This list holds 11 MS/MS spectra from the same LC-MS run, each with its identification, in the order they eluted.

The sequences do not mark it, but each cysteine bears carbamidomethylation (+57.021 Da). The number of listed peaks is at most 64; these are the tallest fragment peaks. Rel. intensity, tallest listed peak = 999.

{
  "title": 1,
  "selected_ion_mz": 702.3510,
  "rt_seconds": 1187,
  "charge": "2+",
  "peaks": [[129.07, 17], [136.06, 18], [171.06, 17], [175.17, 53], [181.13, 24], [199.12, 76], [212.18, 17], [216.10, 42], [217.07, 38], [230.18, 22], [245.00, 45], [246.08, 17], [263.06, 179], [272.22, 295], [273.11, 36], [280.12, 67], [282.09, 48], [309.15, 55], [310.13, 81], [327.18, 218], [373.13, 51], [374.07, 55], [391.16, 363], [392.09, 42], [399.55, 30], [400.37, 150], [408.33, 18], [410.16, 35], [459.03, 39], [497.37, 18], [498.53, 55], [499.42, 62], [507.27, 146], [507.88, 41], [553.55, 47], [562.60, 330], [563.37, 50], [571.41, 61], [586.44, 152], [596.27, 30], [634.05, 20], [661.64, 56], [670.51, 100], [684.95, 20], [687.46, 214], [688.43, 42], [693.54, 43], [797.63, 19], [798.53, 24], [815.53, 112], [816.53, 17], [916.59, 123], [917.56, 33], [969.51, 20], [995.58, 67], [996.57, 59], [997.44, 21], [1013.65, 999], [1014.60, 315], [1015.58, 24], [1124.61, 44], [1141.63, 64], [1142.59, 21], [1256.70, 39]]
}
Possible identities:
  M(+15.99)DQPTQTSVKPR	very strong, 99%
Source protein: 3-isopropylmalate dehydratase large subunit (leuC, A0QUY9); Precursor neutral mass: 1402.687 Da
Explained peaks:
175.17	y1
272.22	y2
400.37	y3
499.42	y4
586.44	y5
687.46	y6
815.53	y7
916.59	y8
459.03	y8(2+)
1013.65	y9
507.27	y9(2+)
1141.63	y10
1256.70	y11
263.06	b2
391.16	b3
670.51	y6-NH3
798.53	y7-NH3
995.58	y9-H2O
1124.61	y10-NH3
562.60	y10-H2O(2+)
373.13	b3-H2O
374.07	b3-NH3
693.54	precursor-H2O(2+)
392.09	b3+i
688.43	y6+i
816.53	y7+i
917.56	y8+i
1014.60	y9+i
1142.59	y10+i

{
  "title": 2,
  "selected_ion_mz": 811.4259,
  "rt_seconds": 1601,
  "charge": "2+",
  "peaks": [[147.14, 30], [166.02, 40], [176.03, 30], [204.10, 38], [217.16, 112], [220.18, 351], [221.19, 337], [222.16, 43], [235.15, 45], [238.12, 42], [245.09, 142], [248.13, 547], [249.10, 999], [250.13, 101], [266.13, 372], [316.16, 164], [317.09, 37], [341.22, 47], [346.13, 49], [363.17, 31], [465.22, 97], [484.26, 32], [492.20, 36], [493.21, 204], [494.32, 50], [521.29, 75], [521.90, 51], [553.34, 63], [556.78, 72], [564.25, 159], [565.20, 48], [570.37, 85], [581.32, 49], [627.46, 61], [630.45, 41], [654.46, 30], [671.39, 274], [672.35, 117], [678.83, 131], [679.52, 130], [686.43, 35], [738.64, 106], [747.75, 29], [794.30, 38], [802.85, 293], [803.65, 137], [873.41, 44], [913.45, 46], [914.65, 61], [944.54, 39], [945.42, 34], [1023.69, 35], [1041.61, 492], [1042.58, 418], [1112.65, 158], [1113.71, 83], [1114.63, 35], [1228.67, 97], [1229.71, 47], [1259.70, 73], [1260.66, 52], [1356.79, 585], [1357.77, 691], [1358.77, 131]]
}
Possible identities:
  QHPFAPASDTPGLRK	very strong, 99%
Source protein: Glycine dehydrogenase (decarboxylating) (gcvP, A0QYF7); Precursor neutral mass: 1620.837 Da
Explained peaks:
147.14	y1
570.37	y5
671.39	y6
873.41	y8
944.54	y9
1041.61	y10
521.29	y10(2+)
1112.65	y11
556.78	y11(2+)
1259.70	y12
630.45	y12(2+)
1356.79	y13
678.83	y13(2+)
266.13	b2
363.17	b3
581.32	b5
654.46	y6-NH3
1023.69	y10-H2O
248.13	b2-H2O
249.10	b2-NH3
346.13	b3-NH3
492.20	b4-H2O
493.21	b4-NH3
564.25	b5-NH3
238.12	a2
738.64	b14(2+) or y14-H2O(2+)
494.32	b4-NH3+i
565.20	b5-NH3+i
672.35	y6+i
1113.71	y11+i
1260.66	y12+i

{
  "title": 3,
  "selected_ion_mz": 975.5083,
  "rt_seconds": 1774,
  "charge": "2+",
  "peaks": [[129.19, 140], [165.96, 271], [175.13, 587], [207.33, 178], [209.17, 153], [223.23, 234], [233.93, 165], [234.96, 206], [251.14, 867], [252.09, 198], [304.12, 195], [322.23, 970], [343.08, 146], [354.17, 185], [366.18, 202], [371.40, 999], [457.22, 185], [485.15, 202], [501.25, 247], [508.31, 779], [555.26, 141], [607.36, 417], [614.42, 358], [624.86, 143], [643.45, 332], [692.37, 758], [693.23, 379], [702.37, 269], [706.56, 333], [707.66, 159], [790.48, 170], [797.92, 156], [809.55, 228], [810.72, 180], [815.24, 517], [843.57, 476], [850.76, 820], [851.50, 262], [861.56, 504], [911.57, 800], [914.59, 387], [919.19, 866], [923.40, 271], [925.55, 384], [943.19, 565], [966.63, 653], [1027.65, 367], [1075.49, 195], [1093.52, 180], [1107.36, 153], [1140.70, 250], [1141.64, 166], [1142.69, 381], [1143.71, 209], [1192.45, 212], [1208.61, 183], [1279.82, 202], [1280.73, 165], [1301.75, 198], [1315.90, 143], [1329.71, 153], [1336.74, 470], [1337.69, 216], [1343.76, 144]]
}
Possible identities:
  IHAYEGHDLAHVVHPVR	very strong, 99%
Source protein: Purine nucleoside phosphorylase (MSMEG_1701, A0QT39); Precursor neutral mass: 1949.002 Da
Explained peaks:
175.13	y1
371.40	y3
508.31	y4
607.36	y5
706.56	y6
843.57	y7
914.59	y8
1027.65	y9
1142.69	y10
1279.82	y11
1336.74	y12
815.24	y14(2+)
850.76	y15(2+)
919.19	y16(2+)
251.14	b2
322.23	b3
485.15	b4
614.42	b5
923.40	b8
1343.76	b12
354.17	y3-NH3
304.12	b3-H2O
223.23	a2
457.22	a4
790.48	b7-H2O or b14(2+)
966.63	precursor-H2O(2+)
707.66	y6+i
1143.71	y10+i
1280.73	y11+i
1337.69	y12+i

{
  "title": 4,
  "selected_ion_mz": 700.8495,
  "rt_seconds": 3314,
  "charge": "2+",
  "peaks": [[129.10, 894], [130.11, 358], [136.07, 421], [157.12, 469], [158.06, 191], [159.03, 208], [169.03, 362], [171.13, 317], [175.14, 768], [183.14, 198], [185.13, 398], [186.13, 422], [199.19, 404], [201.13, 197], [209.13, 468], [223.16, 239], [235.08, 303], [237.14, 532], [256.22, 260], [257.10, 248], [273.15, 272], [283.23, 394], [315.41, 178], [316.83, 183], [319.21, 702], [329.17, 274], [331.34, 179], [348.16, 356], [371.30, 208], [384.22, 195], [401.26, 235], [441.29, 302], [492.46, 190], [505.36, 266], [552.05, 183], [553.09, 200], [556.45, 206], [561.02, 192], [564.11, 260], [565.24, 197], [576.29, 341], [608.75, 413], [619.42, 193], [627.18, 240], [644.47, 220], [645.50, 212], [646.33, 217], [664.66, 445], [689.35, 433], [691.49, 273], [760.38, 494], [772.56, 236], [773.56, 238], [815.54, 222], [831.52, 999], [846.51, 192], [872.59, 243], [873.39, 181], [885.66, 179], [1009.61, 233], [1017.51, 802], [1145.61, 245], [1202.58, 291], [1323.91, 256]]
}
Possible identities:
  TPGQWAALAADGSR	very strong, 99%
Source protein: Steroid C26-monooxygenase (MSMEG_6312, A0R5U2); Precursor neutral mass: 1399.684 Da
Explained peaks:
175.14	y1
319.21	y3
505.36	y5
576.29	y6
689.35	y7
760.38	y8
831.52	y9
1017.51	y10
1145.61	y11
1202.58	y12
199.19	b2
256.22	b3
384.22	b4
157.12	y1-H2O
171.13	a2
159.03	W immonium

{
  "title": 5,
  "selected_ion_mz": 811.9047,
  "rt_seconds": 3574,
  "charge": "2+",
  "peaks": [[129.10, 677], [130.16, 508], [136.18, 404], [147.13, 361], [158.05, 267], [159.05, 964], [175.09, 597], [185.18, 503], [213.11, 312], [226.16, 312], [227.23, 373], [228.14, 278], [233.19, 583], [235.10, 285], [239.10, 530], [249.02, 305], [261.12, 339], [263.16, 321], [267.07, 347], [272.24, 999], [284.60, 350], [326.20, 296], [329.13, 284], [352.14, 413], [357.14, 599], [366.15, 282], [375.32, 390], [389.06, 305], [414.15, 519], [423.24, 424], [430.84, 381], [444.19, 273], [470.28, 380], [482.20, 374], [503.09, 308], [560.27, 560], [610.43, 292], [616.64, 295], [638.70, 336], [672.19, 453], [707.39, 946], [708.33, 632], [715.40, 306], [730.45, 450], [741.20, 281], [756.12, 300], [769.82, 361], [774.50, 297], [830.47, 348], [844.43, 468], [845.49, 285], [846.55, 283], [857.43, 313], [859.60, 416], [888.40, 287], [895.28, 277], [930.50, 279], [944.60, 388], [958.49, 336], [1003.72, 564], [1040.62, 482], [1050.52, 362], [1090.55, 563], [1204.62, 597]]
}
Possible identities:
  SALFNSGSEAVENAVK	very strong, 99%
Source protein: 4-aminobutyrate aminotransferase (gabT, I7GA14); Precursor neutral mass: 1621.795 Da
Explained peaks:
147.13	y1
560.27	y5
730.45	y7
859.60	y8
1003.72	y10
1090.55	y11
1204.62	y12
159.05	b2
272.24	b3
129.10	y1-H2O

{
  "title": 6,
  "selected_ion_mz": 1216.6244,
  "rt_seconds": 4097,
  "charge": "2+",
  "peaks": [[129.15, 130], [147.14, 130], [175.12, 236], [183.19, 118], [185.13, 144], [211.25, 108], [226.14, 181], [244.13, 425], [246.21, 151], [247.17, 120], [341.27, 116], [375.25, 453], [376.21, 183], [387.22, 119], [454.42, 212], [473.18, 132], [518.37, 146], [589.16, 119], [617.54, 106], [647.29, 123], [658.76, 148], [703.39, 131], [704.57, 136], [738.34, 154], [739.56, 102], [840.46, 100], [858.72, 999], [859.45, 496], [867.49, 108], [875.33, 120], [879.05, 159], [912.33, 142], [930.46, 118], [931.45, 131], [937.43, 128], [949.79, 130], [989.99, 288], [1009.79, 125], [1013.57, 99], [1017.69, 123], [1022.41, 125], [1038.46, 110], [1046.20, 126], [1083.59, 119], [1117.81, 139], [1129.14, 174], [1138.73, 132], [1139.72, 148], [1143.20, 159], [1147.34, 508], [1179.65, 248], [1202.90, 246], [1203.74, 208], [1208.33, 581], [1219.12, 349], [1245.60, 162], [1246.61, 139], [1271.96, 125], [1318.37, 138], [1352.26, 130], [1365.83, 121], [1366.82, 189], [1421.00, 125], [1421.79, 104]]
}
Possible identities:
  ILVEFDGRPSASTALQTGVDEAR	strong, 90%
Source protein: Universal stress protein family protein (MSMEG_5245, A0R2V3); Precursor neutral mass: 2431.234 Da
Explained peaks:
175.12	y1
246.21	y2
375.25	y3
589.16	y5
875.33	y8
703.39	y14(2+)
858.72	y17(2+)
930.46	b8
473.18	y4-NH3

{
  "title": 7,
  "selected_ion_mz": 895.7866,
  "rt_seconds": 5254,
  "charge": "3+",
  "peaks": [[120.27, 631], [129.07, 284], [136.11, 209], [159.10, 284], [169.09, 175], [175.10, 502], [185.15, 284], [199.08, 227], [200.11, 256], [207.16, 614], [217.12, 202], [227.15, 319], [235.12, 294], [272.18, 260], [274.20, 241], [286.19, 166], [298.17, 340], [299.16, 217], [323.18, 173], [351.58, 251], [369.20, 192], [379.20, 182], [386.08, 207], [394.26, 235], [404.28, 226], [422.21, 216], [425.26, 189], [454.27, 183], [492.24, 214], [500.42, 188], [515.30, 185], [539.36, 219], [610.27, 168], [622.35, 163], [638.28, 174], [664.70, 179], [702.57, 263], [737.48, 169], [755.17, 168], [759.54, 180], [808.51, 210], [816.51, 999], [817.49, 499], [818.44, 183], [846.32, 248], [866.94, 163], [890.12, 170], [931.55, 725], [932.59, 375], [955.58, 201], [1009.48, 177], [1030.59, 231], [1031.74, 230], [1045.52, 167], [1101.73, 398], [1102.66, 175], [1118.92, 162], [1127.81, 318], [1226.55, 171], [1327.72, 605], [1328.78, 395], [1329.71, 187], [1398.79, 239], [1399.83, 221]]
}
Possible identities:
  FSGGTTGLCVGHIAPEAVDGGPIAFVR	very strong, 99%
Source protein: Dihydroxy-acid dehydratase (ilvD, I7FCR6); Precursor neutral mass: 2684.338 Da
Explained peaks:
175.10	y1
274.20	y2
492.24	y4
702.57	y6
759.54	y7
816.51	y8
931.55	y9
1030.59	y10
1101.73	y11
1327.72	y13
664.70	y13(2+)
1398.79	y14
1118.92	y22(2+)
1226.55	y25(2+)
235.12	b2
404.28	y3-NH3
217.12	b2-H2O
207.16	a2
422.21	a5
1009.48	a11
890.12	precursor-H2O(3+)
120.27	F immonium
817.49	y8+i
932.59	y9+i
1102.66	y11+i
1328.78	y13+i
1399.83	y14+i

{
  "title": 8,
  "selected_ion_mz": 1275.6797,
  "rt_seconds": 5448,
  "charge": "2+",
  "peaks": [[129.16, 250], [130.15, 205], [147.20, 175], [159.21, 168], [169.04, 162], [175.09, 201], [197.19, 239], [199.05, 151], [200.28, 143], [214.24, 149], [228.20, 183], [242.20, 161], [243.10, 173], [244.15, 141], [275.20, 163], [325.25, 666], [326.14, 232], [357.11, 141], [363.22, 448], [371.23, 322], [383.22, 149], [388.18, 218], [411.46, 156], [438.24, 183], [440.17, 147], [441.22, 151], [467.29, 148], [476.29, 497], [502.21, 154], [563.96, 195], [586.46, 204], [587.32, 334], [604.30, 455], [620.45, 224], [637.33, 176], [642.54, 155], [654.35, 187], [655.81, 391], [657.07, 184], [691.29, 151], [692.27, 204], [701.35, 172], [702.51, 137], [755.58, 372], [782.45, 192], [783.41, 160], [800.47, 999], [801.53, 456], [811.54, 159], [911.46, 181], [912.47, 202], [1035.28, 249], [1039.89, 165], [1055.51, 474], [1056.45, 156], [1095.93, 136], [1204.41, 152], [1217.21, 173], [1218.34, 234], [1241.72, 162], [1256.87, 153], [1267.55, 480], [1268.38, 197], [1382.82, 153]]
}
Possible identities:
  DASGTLRPAADALAAAGLQPVQLSEK	very strong, 99%
Source protein: Histidine ammonia-lyase (hutH, A0QRN7); Precursor neutral mass: 2549.345 Da
Explained peaks:
147.20	y1
363.22	y3
476.29	y4
604.30	y5
800.47	y7
1218.34	y25(2+)
701.35	b7
1055.51	b11
620.45	b13(2+)
655.81	b14(2+)
755.58	b17(2+)
129.16	y1-H2O
587.32	y5-NH3
782.45	y7-H2O
911.46	y8-NH3
169.04	b2-H2O
159.21	a2
912.47	a10
1267.55	precursor-NH3(2+)
801.53	y7+i
1056.45	b11+i

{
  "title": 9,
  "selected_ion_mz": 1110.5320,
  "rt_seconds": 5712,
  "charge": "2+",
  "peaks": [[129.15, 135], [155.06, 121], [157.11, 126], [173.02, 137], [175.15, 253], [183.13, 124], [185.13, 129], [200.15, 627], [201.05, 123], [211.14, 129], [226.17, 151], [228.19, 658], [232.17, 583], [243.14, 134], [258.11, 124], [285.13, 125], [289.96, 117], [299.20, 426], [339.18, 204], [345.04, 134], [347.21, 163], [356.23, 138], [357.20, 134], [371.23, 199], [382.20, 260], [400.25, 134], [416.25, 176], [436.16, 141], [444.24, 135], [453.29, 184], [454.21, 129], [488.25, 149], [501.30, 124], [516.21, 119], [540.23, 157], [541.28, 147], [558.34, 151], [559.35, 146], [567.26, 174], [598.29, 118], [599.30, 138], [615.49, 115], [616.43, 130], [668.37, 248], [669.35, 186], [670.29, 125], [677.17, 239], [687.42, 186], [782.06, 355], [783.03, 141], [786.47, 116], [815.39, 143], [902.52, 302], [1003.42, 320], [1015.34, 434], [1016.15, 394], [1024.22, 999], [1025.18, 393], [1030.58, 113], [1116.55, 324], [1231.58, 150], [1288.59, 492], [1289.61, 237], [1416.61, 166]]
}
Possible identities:
  NLATASFVQGDITSFTGYDGR	very strong, 99%
Precursor neutral mass: 2219.049 Da
Explained peaks:
175.15	y1
232.17	y2
347.21	y3
567.26	y5
668.37	y6
815.39	y7
902.52	y8
1003.42	y9
1116.55	y10
1231.58	y11
616.43	y11(2+)
1288.59	y12
1416.61	y13
228.19	b2
299.20	b3
400.25	b4
558.34	b6
157.11	y1-H2O
211.14	b2-NH3
382.20	b4-H2O
453.29	b5-H2O
540.23	b6-H2O
687.42	b7-H2O
786.47	b8-H2O
200.15	a2
1289.61	y12+i

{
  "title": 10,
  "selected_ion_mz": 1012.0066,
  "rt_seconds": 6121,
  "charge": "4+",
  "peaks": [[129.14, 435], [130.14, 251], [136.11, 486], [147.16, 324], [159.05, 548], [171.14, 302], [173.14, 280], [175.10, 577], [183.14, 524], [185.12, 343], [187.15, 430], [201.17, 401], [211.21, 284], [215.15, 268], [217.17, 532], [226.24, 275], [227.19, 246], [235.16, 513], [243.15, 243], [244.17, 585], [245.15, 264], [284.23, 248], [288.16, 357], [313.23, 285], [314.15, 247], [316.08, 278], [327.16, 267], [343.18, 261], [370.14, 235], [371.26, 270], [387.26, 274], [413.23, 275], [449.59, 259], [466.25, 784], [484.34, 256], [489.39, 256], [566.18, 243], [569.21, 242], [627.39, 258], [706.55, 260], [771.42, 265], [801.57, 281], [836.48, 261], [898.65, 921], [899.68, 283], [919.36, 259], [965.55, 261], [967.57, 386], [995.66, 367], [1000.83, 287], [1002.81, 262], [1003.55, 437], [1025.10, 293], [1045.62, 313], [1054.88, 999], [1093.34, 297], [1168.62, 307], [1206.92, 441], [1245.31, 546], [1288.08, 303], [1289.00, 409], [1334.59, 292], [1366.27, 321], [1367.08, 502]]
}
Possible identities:
  YSHVMHLVSTVTGELAEDKTALDAVTACFPAGTLSGAPK	strong, 90%
Source protein: Anthranilate synthase component 1 (trpE, A0QX93); Precursor neutral mass: 4043.997 Da
Explained peaks:
147.16	y1
244.17	y2
801.57	y9
898.65	y10
1045.62	y11
967.57	b8
484.34	b8(2+)
771.42	b14(2+)
1334.59	b25(2+)
129.14	y1-H2O
226.24	y2-H2O
965.55	y20-H2O(2+)
370.14	b3-H2O
136.11	Y immonium
899.68	y10+i

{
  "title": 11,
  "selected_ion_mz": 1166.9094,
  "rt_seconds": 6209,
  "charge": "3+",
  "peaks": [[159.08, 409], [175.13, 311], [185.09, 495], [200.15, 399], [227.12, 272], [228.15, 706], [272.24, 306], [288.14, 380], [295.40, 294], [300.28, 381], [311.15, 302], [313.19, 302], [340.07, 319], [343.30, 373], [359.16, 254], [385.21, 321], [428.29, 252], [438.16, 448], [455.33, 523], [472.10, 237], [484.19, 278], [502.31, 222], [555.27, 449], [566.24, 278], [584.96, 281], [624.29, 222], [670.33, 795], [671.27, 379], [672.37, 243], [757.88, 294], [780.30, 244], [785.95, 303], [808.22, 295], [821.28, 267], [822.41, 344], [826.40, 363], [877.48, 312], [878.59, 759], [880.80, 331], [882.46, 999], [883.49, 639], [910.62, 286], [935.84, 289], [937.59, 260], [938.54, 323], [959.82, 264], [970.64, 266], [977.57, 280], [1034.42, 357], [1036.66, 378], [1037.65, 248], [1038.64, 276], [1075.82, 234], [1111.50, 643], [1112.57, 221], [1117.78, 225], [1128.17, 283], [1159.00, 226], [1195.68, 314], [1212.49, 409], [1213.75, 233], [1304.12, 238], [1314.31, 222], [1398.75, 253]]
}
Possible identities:
  RVQALAQAVVDDYDGDVTAIWTGGDPDGPEVLR	strong, 90%
Source protein: Base excision DNA repair protein, HhH-GPD family protein (MSMEG_5156, A0R2L4); Precursor neutral mass: 3497.706 Da
Explained peaks:
175.13	y1
288.14	y2
670.33	y6
882.46	y8
1111.50	y11
1212.49	y12
1398.75	y13
455.33	b4
937.59	b9
1036.66	b10
228.15	a2
159.08	W immonium
671.27	y6+i
883.49	y8+i
1037.65	b10+i
1112.57	y11+i

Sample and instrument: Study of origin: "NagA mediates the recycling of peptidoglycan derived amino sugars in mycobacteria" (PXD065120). The sample comes from Mycolicibacterium smegmatis. Sample details: material: whole cells; medium: Middlebrook 7H9; time: mid-exponential phase (OD600 0.8); genotype: wild type. Digest: trypsin. Instrument used: Orbitrap Fusion. Fragment tolerance: 0.5 m/z.